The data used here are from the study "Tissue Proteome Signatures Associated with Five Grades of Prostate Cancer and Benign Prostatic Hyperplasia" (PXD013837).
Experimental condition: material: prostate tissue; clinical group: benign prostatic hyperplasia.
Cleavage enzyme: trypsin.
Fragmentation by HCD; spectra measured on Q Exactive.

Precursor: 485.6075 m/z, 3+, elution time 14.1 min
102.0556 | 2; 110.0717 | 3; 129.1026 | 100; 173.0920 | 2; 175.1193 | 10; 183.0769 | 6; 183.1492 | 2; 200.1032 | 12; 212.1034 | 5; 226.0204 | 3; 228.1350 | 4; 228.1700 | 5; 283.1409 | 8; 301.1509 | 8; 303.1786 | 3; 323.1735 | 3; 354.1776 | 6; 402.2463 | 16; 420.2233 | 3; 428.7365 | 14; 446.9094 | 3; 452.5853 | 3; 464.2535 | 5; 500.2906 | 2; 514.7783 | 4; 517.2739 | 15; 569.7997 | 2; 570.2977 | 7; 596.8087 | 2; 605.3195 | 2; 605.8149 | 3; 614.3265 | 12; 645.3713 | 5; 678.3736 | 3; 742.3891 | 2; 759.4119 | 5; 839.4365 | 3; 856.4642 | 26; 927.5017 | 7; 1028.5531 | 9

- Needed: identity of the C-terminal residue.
  Arginine [R].

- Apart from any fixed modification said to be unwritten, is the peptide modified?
  No, none to report.

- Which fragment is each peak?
  y1 175.1193, y2 303.1786, y3 402.2463, y4 517.2739, y5 645.3713, y6 759.4119, y7 856.4642, y7^2 428.7365, y8 927.5017, y8^2 464.2535, y9 1028.5531, y9^2 514.7783, y11^2 614.3265, y12^2 678.3736, y12^3 452.5853, b2 228.1700, y6-17 742.3891, y7-17 839.4365, y7-17^2 420.2233, y10-18^2 569.7997, y10-17^2 570.2977, y11-18^2 605.3195, y11-17^2 605.8149, internal-TA 173.0920, internal-AQ 200.1032, internal-PN 212.1034, internal-VQ 228.1350, internal-APN 283.1409, internal-AQT 301.1509

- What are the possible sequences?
  VKAQTAPNKDVQR
Match confidence: 99%